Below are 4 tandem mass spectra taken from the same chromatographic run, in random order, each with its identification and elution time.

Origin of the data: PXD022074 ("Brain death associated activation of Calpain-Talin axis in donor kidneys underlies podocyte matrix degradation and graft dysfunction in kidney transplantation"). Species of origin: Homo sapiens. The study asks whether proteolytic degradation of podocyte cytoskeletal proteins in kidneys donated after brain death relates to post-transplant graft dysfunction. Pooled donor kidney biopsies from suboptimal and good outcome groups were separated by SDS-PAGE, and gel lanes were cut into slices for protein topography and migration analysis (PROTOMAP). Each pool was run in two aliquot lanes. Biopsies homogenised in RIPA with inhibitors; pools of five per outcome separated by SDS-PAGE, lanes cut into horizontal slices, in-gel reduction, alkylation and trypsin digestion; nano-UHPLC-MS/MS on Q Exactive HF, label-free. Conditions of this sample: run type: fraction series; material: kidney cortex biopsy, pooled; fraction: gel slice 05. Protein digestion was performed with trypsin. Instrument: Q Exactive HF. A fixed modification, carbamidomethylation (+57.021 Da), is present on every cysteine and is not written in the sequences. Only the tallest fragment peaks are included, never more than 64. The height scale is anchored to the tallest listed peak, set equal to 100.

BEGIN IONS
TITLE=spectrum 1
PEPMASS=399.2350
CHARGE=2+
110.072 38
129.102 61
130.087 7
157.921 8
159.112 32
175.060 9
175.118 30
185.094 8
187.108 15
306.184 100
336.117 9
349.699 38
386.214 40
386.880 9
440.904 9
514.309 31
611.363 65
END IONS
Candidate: VSPKNPR
Conf.: 99%
Fragment annotation: a(2) 159.112, y(1) 175.118, int SP 185.094, b(2) 187.108, y(5)^2 306.184, y(6)^2 349.699, y(3) 386.214, y(4) 514.309, y(5) 611.363
tR = 18.7 min

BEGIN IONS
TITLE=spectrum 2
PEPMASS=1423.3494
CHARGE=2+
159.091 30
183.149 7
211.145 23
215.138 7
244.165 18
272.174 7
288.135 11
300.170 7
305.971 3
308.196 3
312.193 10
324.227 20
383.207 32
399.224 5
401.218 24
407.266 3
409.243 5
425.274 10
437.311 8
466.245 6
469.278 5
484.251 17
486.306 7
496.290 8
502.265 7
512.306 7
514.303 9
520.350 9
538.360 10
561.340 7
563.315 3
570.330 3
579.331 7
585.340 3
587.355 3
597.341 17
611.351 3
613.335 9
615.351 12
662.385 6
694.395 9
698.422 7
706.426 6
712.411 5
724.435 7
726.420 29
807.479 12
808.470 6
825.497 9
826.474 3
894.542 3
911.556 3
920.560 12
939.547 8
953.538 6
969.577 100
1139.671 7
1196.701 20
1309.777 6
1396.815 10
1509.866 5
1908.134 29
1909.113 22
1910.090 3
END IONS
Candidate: LTWLTPLIPSTLLSLGGLPPLTGFLPK
Conf.: 99%
Fragment annotation: W immonium 159.091, int PL-28 183.149, int PL 211.145, b(2) 215.138, y(2) 244.165, int WL-28 272.174, int TW 288.135, int WL 300.170, int LPP 308.196, int LTP 312.193, int PLI 324.227, b(3)-18 383.207, int IPST 399.224, b(3) 401.218, int PPLT 409.243, int LTPL 425.274, y(4)-18 486.306, b(4)-18 496.290, int TWLT 502.265, int PSTLL 512.306, b(4) 514.303, y(5) 561.340, a(5) 587.355, b(5)-18 597.341, int PPLTGF 613.335, b(5) 615.351, y(6) 662.385, b(6)-18 694.395, b(6) 712.411, b(7)-18 807.479, b(7) 825.497, b(8)-18 920.560, y(9) 969.577, y(11) 1139.671, y(12) 1196.701, y(13) 1309.777, y(14) 1396.815, y(19) 1908.134
tR = 79.0 min

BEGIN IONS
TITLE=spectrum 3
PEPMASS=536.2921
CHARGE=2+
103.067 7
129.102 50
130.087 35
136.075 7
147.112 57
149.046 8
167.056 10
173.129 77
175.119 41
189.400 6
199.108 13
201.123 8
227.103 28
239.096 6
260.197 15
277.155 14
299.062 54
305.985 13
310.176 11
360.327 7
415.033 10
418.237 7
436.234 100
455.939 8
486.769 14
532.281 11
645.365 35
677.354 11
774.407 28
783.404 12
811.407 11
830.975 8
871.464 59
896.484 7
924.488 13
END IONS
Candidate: SLPEINKDR
Conf.: 99%
Fragment annotation: a(2) 173.129, y(1) 175.119, int PE-28 199.108, b(2) 201.123, int PE 227.103, y(3) 418.237, y(7)^2 436.234, y(4) 532.281, y(5) 645.365, y(6) 774.407, y(7) 871.464
tR = 27.6 min

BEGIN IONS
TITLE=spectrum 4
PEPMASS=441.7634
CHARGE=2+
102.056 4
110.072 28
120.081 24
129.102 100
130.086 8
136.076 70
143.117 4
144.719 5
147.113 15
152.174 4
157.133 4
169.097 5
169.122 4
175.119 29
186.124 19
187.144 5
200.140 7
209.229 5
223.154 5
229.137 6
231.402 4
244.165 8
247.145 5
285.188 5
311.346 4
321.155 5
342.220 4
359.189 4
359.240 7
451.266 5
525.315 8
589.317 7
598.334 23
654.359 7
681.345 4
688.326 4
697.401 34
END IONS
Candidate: GKVFIYR
Conf.: 95%
Fragment annotation: F immonium 120.081, Y immonium 136.076, b(2)-17 169.097, y(1) 175.119, b(2) 186.124, int VF 247.145, b(3) 285.188, y(2)-17 321.155, y(3) 451.266, y(4) 598.334, y(5) 697.401
tR = 32.0 min